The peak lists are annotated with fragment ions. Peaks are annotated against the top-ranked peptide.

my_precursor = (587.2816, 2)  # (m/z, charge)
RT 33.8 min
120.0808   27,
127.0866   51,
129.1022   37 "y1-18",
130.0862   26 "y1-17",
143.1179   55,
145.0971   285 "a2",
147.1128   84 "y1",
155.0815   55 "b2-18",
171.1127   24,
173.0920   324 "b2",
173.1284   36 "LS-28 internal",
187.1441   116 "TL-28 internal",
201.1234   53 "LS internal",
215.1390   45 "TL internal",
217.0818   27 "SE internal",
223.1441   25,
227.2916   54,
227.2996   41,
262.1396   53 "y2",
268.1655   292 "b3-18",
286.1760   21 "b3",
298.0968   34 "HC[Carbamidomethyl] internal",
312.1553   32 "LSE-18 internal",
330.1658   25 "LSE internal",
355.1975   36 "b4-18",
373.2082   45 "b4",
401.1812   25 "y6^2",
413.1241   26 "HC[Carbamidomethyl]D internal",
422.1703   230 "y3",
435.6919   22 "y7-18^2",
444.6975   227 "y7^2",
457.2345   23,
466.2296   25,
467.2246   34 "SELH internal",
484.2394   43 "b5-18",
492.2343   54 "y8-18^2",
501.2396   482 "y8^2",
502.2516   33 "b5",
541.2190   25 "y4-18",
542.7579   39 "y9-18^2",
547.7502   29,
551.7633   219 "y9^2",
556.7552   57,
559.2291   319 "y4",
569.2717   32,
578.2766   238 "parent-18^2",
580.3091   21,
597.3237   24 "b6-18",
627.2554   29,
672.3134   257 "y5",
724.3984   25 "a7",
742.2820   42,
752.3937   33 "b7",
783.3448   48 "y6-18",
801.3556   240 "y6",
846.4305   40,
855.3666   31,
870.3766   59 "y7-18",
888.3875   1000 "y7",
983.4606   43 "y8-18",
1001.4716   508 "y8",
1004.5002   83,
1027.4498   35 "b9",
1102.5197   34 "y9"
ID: ATLSELHC[Carbamidomethyl]DK
Posterior probability: 0.99
Runners-up: n/a
Modifications: carbamidomethylation on C8; Theoretical neutral mass: 1172.5496 Da; Mass error: -0.8 ppm; Share of listed intensity explained: 90%; Cleavages seen: 9 of 9; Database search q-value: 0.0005; Protein's organism: Homo sapiens; Precursor neutral mass: 1172.549 Da; Cleavage: one end was not made by the enzyme; Order not fixed by the main ion series: none

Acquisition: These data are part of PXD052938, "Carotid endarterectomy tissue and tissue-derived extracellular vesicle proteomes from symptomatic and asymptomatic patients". The sample analysed here came from Homo sapiens. Protein cleavage by trypsin. The instrument in this experiment was Orbitrap Exploris 480; ions were fragmented by HCD.